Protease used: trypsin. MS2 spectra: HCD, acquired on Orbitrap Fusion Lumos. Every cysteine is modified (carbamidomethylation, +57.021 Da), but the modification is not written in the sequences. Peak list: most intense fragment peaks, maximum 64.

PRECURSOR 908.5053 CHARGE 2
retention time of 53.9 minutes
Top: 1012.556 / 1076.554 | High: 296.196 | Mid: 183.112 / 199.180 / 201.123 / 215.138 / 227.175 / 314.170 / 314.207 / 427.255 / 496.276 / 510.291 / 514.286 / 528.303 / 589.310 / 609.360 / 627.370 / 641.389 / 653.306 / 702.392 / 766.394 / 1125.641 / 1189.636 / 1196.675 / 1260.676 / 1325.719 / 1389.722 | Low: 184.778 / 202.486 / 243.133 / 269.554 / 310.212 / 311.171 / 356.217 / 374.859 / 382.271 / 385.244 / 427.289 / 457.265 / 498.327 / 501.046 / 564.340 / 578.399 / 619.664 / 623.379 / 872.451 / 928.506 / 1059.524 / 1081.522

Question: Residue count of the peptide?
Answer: The peptide is 16 residues long.

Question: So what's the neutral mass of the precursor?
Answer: Take the m/z, subtract 1.00728, multiply what remains by 2, and you get 1814.996 Da.

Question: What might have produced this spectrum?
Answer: VTLIEALPNVLPM[+15.9949]FSR, near certain, 99%

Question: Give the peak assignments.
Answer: 183.112 b2-18 | 199.180 int LI-28 | 201.123 b2 | 215.138 int TL | 227.175 int LI | 243.133 int IE | 296.196 b3-18 | 310.212 int VLP | 311.171 int PNV | 314.170 int IEA | 314.207 b3 | 356.217 int LIE | 427.255 int LIEA | 427.289 b4 | 457.265 int TLIE | 589.310 y5-64 | 609.360 b6-18 | 627.370 b6 | 653.306 y5 | 702.392 y6-64 | 766.394 y6 | 1012.556 y9-64 | 1059.524 y9-17 | 1076.554 y9 | 1125.641 y10-64 | 1189.636 y10 | 1196.675 y11-64 | 1260.676 y11 | 1325.719 y12-64 | 1389.722 y12

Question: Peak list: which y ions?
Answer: y5, y6, y9, y10, y11 and y12.

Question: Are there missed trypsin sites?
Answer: None were missed.

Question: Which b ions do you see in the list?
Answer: b2, b3, b4 and b6.

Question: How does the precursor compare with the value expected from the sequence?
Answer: Calculation gives m/z 908.5055, hence an error of -0.2 ppm.